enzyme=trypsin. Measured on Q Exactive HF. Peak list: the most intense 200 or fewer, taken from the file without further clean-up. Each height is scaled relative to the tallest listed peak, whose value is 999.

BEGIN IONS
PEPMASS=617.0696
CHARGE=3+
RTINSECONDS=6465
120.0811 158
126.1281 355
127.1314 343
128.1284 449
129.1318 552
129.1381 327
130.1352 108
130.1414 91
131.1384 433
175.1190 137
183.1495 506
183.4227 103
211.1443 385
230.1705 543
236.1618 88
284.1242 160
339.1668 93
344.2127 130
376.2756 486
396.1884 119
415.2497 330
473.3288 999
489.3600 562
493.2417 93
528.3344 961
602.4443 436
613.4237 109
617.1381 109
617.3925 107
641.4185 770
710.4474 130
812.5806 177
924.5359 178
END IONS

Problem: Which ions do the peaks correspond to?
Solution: 528.3344 b3; 641.4185 b4; 489.3600 y2; 129.1318 tag reporter; 230.1705 whole tag; 183.1495 internal-LP-CO; 376.2756 y1; 128.1284 tag reporter; 602.4443 y3; 131.1384 tag reporter; 211.1443 internal-LP; 126.1281 tag reporter; 127.1314 tag reporter; 415.2497 b2; 129.1381 tag reporter; 924.5359 b7; 812.5806 y5; 284.1242 internal-PEG; 344.2127 b1; 613.4237 a4; 130.1352 tag reporter; 130.1414 tag reporter

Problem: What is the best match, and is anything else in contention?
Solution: (tmt)-NALLPEGIPLLLK(tmt) (0.99)

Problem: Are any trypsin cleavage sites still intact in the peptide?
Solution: Zero.